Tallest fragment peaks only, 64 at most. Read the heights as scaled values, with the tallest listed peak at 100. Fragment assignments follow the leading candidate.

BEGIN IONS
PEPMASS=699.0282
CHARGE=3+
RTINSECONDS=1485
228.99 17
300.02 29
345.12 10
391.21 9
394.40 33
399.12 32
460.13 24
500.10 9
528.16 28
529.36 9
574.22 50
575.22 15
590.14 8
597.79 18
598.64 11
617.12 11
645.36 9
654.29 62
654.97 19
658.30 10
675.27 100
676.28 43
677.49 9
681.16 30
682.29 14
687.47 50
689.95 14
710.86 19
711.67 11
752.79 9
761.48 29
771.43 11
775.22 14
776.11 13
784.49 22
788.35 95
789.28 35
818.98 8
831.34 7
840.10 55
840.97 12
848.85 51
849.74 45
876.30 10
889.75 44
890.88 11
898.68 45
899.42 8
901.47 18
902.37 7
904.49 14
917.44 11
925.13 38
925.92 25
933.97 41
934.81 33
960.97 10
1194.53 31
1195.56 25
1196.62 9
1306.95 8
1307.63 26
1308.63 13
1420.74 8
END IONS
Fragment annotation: 345.12 [y3 +GLR], 460.13 [y4 +D], 574.22 [y5 +N], 901.47 [y8 +LLT], 590.14 [y10 2+ +NY], 784.49 [y13 2+ +FIE], 848.85 [y14 2+ +E], 898.68 [y15 2+ +V], 933.97 [y16 2+ +A], 228.99 [b2 +DL], 300.02 [b3 +A], 399.12 [b4 +V], 528.16 [b5 +E], 917.44 [b8 +FIE], 1194.53 [b10 +NY], 597.79 [b10 2+], 761.48 [b13 2+ +LLT], 876.30 [b15 2+ +ND], 904.49 [b16 2+ +G], 960.97 [b17 2+ +L], 658.30 [y6-NH3], 899.42 [b8-H2O], 645.36 [b11-H2O 2+ or y11-H2O 2+], 654.29 [y11 2+ or b11 2+], 675.27 [y6 or b6], 710.86 [y12 2+ or b12 2+], 788.35 [y7 or b7], 1307.63 [y11 or b11], 1420.74 [y12 or b12], 529.36 [b5 13C], 575.22 [y5 13C], 902.37 [y8 13C], 1195.56 [b10 13C]
Assignment: DLAVEFIENYLLTNDGLR - 99%
Modifications: none
Molecular formula: C94H147N23O31
Precursor error: -0.3 ppm
Intensity explained: 58%
From protein: Maltodextrin-binding protein (malE, K7SUD6)
Residues: 310-327
Organism: Vibrio cholerae
Observed mass: 2094.063 Da

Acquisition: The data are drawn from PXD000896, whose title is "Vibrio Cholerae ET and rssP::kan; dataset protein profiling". The biological material was derived from Vibrio cholerae. Digestion: trypsin. These spectra were measured on LTQ Orbitrap Velos. Fragment m/z values are accurate only to about 0.5.